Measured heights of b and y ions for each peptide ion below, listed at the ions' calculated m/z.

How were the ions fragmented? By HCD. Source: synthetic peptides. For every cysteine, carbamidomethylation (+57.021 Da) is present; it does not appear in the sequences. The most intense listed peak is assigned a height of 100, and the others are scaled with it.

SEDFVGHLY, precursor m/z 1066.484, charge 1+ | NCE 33
217.082=10 "b2"
295.165=7 "y2"
332.109=52 "b3"
432.224=47 "y3"
479.177=20 "b4"
489.246=50 "y4"
578.246=6 "b5"
588.314=11 "y5"
635.267=10 "b6"
735.382=7 "y6"
772.326=100 "b7"
850.409=6 "y7"
885.410=49 "b8"

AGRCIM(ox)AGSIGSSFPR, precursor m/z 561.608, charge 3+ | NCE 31
175.119=7 "y1"
272.172=14 "y2"
353.162=10 "b6^2"
382.208=2 "y7^2"
388.681=5 "b7^2"
417.191=6 "b8^2"
419.240=5 "y3"
445.198=2 "b4"
460.707=9 "b9^2"
506.272=10 "y4"
558.282=8 "b5"
593.304=18 "y5"
650.326=100 "y6"
705.317=9 "b6"
706.326=3 "b14^2"
763.410=13 "y7"
776.354=4 "b7"
833.376=6 "b8"
850.442=10 "y8"
907.463=8 "y9"
920.408=15 "b9"
978.500=6 "y10"

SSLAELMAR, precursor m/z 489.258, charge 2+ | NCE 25
175.071=18 "b2"
175.119=6 "y1"
246.156=9 "y2"
288.155=20 "b3"
345.684=2 "y6^2"
359.193=10 "b4"
377.197=18 "y3"
402.226=15 "y7^2"
445.742=2 "y8^2"
488.235=4 "b5"
490.281=33 "y4"
601.319=4 "b6"
619.323=65 "y5"
690.360=100 "y6"
803.444=30 "y7"
890.476=2 "y8"

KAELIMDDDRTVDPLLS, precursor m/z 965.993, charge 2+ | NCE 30
200.139=16 "b2"
219.134=14 "y2"
329.182=24 "b3"
332.218=3 "y3"
429.271=44 "y4"
442.266=36 "b4"
544.298=5 "y5"
555.350=39 "b5"
594.290=2 "b10^2"
644.814=4 "b11^2"
686.391=11 "b6"
694.348=8 "b12^2"
751.861=100 "b13^2"
800.388=32 "b14^2"
801.417=10 "b7"
856.930=89 "b15^2"
900.515=10 "y8"
913.472=61 "b16^2"
916.444=8 "b8"
1015.542=13 "y9"
1031.471=4 "b9"
1130.569=11 "y10"
1187.573=2 "b10"
1245.596=14 "y11"
1288.620=1 "b11"
1376.636=31 "y12"
1387.689=5 "b12"
1489.720=7 "y13"
1502.716=16 "b13"

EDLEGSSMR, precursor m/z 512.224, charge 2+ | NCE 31
175.119=10 "y1"
245.077=22 "b2"
306.159=4 "y2"
358.161=5 "b3"
390.189=3 "y7^2"
393.191=11 "y3"
480.223=14 "y4"
537.245=100 "y5"
666.288=59 "y6"
779.372=22 "y7"
894.399=5 "y8"